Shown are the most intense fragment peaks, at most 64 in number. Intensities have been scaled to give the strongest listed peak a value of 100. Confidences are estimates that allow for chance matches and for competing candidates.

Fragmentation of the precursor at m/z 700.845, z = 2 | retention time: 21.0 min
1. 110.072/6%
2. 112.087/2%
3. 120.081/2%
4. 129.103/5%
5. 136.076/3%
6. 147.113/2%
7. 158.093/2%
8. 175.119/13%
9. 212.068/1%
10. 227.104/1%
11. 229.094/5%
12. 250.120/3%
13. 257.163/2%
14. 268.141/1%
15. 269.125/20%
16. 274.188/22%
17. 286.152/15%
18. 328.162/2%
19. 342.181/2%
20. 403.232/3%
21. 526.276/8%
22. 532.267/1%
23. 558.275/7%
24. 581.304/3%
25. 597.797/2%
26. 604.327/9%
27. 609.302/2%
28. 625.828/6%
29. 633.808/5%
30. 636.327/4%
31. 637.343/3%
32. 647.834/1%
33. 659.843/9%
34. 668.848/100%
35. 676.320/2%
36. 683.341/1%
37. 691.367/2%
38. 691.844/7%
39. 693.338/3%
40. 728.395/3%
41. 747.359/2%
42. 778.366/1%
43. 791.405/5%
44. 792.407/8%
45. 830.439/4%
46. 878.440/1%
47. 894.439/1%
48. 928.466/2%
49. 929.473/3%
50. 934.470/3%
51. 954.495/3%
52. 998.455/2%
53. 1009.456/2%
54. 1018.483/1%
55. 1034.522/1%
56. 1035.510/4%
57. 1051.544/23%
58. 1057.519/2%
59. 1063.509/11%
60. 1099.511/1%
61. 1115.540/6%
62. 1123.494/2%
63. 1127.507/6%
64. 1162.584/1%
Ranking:
* ERPPEM[Oxidation]LEEVR (secure, 99%)
Mods: oxidation on M6
Share of listed intensity explained: 73%
Bonds covered: 8 of 10
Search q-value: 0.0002
Fragment matches:
- 175.119: y1
- 274.188: y2
- 403.232: y3
- 532.267: y4
- 1018.483: y8
- 1115.540: y9
- 558.275: y9++
- 636.327: y10++
- 286.152: b2
- 609.302: b5
- 998.455: b8
- 1127.507: b9
- 158.093: y1-NH3
- 257.163: y2-NH3
- 728.395: y6-CH4SO
- 954.495: y8-CH4SO
- 1051.544: y9-CH4SO
- 526.276: y9-CH4SO++
- 604.327: y10-CH4SO++
- 268.141: b2-H2O
- 269.125: b2-NH3
- 934.470: b8-CH4SO
- 1063.509: b9-CH4SO
- 1162.584: b10-CH4SO
- 581.304: a5
- 1099.511: a9
- 668.848: precursor-CH4SO++
- 691.844: precursor-H2O++
- 112.087: R-NH3 immonium

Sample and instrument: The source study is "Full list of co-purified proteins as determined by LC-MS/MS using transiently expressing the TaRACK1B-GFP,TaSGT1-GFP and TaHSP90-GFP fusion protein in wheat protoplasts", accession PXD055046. Species of origin: Triticum aestivum. Sample conditions: material: protoplasts; genotype: transient expression of TaSGT1-GFP; treatment: bait TaSGT1-GFP; time: 16 h after transfection; extract: immunoprecipitation eluate. Protease used: trypsin. Acquired with HCD fragmentation.